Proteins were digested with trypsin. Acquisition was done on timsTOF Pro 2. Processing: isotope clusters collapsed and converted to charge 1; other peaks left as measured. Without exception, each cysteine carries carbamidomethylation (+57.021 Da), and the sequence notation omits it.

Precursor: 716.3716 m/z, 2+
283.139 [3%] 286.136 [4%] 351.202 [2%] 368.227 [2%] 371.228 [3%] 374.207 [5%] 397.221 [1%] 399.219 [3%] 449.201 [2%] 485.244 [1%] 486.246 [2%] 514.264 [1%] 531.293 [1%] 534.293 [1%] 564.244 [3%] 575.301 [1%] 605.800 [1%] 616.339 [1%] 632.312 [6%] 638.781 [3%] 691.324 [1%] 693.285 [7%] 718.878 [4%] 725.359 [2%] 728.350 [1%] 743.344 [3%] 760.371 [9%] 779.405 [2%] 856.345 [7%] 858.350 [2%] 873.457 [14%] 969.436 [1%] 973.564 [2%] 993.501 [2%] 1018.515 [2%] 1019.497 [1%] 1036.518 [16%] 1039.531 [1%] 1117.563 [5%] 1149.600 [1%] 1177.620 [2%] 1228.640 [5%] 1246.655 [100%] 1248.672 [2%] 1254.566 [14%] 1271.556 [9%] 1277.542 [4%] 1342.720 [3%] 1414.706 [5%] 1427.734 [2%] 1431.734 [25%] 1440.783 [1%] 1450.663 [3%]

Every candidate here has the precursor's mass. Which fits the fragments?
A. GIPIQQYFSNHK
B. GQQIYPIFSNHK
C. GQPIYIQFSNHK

Answer: C, GQPIYIQFSNHK.

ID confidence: 99%
Fragment ions:
y4	485.24
y5	632.31
y6	760.37
y7	873.46
y8	1036.52
y9	1149.60
y9^2+	575.30
y10	1246.66
b3	283.14
y6-NH3	743.34
y8-H2O	1018.52
y8-NH3	1019.50
y10-H2O	1228.64
precursor	1431.73
int. PIY	374.21